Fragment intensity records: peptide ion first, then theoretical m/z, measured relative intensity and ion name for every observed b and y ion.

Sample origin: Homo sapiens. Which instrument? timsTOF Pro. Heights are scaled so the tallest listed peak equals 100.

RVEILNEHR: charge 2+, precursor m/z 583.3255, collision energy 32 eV
1) 991.5320,100 b8
2) 385.2194,93 b3
3) 910.4741,83 y7
4) 312.1779,72 y2
5) 498.3035,72 b4
6) 256.1768,67 b2
7) 854.4730,49 b7
8) 1009.5425,46 y8
9) 611.3875,35 b5
10) 725.4304,30 b6
11) 668.3475,14 y5
12) 781.4315,14 y6

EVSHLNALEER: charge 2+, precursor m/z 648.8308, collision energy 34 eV
1) 433.2041,100 y3
2) 731.3682,62 y6
3) 546.2882,48 y4
4) 566.2933,42 b5
5) 617.3253,42 y5
6) 844.4523,40 y7
7) 981.5112,33 y8
8) 304.1616,32 y2
9) 680.3362,27 b6
10) 1122.5426,21 b10
11) 751.3734,19 b7
12) 453.2092,12 b4
13) 1068.5432,10 y9

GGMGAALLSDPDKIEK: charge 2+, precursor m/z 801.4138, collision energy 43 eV
1) 729.4141,100 y6
2) 303.1122,60 b4
3) 517.3344,55 y4
4) 931.4731,47 y8
5) 276.1554,46 y2
6) 445.1864,44 b6
7) 246.0907,39 b3
8) 1299.7155,38 y12
9) 558.2704,35 b7
10) 1157.6412,24 y10
11) 1044.5571,20 y9
12) 389.2395,19 y3
13) 671.3545,18 b8
14) 758.3865,17 b9
15) 844.4411,15 y7
16) 1455.7148,15 b15
17) 1356.7369,14 y13
18) 632.3614,7 y5
19) 374.1493,6 b5
20) 873.4135,6 b10
21) 1228.6783,6 y11

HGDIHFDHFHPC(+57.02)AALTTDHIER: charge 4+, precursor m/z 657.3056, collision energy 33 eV
1) 385.6932,100 y6^2
2) 622.2732,79 b10^2
3) 554.3045,66 y4
4) 692.3379,65 y12^2
5) 528.2776,54 y9^2
6) 423.1987,53 b4
7) 417.2456,53 y3
8) 1106.4802,49 b9
9) 770.3792,46 y6
10) 553.7438,43 b9^2
11) 310.1146,41 b3
12) 436.2170,41 y7^2
13) 492.7591,41 y8^2
14) 821.8521,41 b14^2
15) 984.5109,39 y8
16) 560.2576,36 b5
17) 822.3529,36 b7
18) 1105.4847,36 b19^2
19) 480.2096,35 b8^2
20) 277.6559,34 y4^2
21) 959.4119,34 b8
22) 1036.9552,33 b18^2
23) 354.1666,31 b6^2
24) 411.6801,31 b7^2
25) 304.1616,30 y2
26) 834.4016,30 y14^2
27) 707.3260,29 b6
28) 1102.5082,29 y18^2
29) 786.3335,27 b13^2
30) 871.4268,27 y7
31) 760.8674,25 y13^2
32) 643.8115,25 y11^2
33) 1126.5851,25 y10
34) 1243.5392,25 b10
35) 960.4445,23 y16^2
36) 563.7962,21 y10^2
37) 878.3941,16 b15^2
38) 1033.9788,16 y17^2
39) 1055.5480,15 y9
40) 669.3315,14 y5
41) 750.8149,8 b12^2
42) 1383.6686,7 y12

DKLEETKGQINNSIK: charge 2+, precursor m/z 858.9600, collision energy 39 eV
1) 575.3148,100 y5
2) 873.4789,71 y8
3) 844.4411,61 b7
4) 260.1969,57 y2
5) 486.2558,55 b4
6) 1102.6215,54 y10
7) 615.2985,52 b5
8) 816.4574,51 y7
9) 244.1292,48 b2
10) 716.3461,47 b6
11) 347.2289,46 y3
12) 461.2718,44 y4
13) 357.2133,40 b3
14) 1029.5211,29 b9
15) 1142.6052,24 b10
16) 1001.5738,22 y9
17) 1370.6910,13 b12
18) 1473.7908,13 y13
19) 1231.6641,12 y11

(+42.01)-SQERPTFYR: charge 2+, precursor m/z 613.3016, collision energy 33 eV
1) 543.2521,100 b4
2) 683.3511,85 y5
3) 741.3526,70 b6
4) 888.4210,56 b7
5) 258.1085,54 b2
6) 387.1510,49 b3
7) 586.2984,49 y4
8) 338.1823,48 y2
9) 839.4523,35 y6
10) 1051.4844,32 b8
11) 485.2507,25 y3